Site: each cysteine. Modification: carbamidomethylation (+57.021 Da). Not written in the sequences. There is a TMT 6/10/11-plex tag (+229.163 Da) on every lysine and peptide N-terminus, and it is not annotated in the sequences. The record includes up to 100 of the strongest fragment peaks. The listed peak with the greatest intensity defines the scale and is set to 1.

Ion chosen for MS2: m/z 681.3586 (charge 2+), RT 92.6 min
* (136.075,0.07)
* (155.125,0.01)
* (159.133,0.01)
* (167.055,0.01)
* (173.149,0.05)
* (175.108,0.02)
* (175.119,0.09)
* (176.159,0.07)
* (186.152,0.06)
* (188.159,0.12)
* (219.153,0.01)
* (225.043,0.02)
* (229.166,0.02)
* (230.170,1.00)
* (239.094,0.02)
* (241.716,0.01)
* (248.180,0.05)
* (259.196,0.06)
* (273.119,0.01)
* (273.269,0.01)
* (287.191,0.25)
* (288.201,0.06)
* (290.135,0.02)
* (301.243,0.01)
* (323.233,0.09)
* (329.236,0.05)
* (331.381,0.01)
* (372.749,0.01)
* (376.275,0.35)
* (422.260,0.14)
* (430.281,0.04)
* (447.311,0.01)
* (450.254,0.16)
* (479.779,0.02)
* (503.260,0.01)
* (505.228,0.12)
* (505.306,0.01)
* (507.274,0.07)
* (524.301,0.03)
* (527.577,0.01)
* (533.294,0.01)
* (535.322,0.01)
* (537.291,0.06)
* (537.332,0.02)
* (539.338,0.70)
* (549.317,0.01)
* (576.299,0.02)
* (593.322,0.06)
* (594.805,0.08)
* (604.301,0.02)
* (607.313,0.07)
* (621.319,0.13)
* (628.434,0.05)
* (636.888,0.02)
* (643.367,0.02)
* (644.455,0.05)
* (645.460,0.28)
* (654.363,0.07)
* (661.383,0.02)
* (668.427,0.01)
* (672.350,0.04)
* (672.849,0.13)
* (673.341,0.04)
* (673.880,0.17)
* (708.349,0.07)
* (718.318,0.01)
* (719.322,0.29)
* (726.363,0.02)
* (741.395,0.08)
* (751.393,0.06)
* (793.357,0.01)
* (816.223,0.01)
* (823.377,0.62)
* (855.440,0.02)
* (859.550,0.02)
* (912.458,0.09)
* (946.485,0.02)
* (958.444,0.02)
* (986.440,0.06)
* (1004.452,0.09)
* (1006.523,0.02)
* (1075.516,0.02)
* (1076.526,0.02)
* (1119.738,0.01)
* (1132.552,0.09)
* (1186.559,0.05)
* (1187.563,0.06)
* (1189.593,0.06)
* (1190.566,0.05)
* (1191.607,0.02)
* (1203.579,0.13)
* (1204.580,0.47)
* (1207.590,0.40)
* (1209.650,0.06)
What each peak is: {"y1": 376.275, "y2": 539.338, "y3": 654.363, "y4": 741.395, "y5": 855.440, "y6": 912.458, "y7": 1075.516, "b1": 287.191, "b2": 450.254, "b3": 507.274, "b4": 621.319, "b5": 708.349, "b6": 823.377, "b7": 986.440, "a1": 259.196, "a2": 422.260, "a4": 593.322, "a7": 958.444, "prec-H2O(2+)": 672.350, "prec-NH3(2+)": 672.849, "imm. Y": 136.075, "cleaved tag": 230.170, "y7 13C": 1076.526}
Candidate sequences: {"GYGNSDYK": 0.99}
Calculated mass: 1360.7029 Da; Mass error: -0.2 ppm; Intensity explained: 51%; Bonds covered: 7 of 7; Source protein: Complement C5 (C5, P01031); Protein's organism: Homo sapiens; Neutral mass: 1360.703 Da; Stretches of unproven order: none

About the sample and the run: Taxon: Homo sapiens. Sample conditions: material: lung tissue; clinical group: never-smoker lung adenocarcinoma without EGFR or ALK alteration; extract: tryptic peptides, high-pH reversed-phase fraction, global proteome; fraction: 10. Proteolytic enzyme: trypsin. Run on Q Exactive, fragmented with HCD.